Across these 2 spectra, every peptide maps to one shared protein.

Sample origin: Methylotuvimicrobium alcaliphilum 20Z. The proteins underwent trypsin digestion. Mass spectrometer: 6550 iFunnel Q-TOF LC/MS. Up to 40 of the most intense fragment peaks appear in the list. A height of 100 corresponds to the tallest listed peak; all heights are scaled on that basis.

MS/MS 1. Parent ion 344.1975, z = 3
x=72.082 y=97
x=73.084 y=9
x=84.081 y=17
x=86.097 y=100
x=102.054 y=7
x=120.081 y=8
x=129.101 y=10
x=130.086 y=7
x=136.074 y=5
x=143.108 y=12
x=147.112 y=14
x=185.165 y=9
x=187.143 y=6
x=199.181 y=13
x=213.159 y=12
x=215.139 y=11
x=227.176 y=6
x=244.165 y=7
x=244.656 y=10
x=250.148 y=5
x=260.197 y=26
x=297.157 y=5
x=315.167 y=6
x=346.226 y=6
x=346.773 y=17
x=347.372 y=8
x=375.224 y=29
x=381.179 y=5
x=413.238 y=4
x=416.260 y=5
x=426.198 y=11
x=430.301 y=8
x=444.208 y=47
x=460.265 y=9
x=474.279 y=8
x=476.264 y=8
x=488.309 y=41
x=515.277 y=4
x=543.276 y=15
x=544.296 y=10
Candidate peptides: {"KADEVLDLK": "secure"}
Peaks accounted for: Imm-V 72.082, Imm-V iso1 73.084, Imm-K-NH3 84.081, Imm-L/I 86.097, Imm-E 102.054, y1-H2O 129.101, y1-NH3 130.086, y1 147.112, int. VL-CO 185.165, int. VL 213.159, y4^2 244.656, y2 260.197, b3-H2O 297.157, b3 315.167, y3 375.224, b4-H2O 426.198, b4 444.208, y4 488.309, b5 543.276

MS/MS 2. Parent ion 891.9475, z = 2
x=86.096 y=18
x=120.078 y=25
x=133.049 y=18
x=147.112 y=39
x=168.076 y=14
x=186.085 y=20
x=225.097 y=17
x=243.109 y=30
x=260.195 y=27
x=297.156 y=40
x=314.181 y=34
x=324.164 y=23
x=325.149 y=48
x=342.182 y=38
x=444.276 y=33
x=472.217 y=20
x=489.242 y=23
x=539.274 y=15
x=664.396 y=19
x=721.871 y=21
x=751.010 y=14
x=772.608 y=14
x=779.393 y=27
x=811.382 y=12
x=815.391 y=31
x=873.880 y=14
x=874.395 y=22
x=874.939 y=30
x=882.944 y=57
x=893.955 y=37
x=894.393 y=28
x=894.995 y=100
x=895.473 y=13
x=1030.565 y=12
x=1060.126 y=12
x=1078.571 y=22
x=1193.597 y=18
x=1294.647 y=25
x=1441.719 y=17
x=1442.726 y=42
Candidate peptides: {"QGGVFTDDAIDGYIALK": "secure"}
Peaks accounted for: Imm-L/I 86.096, Imm-F 120.078, y1 147.112, b2-H2O 168.076, b2 186.085, b3-H2O 225.097, b3 243.109, y2 260.195, b4-H2O 324.164, b4-NH3 325.149, b5-NH3 472.217, b5 489.242, y6 664.396, precursor-H2O^2 882.944, y10 1078.571, y11 1193.597, y12 1294.647, y13 1441.719

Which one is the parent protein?
Glutamine synthetase (glnA, G4T2S0).

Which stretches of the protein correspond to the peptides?
KADEVLDLK (232-240), QGGVFTDDAIDGYIALK (431-447).

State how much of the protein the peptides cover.
Sequence coverage is 6% (26 of 469 residues).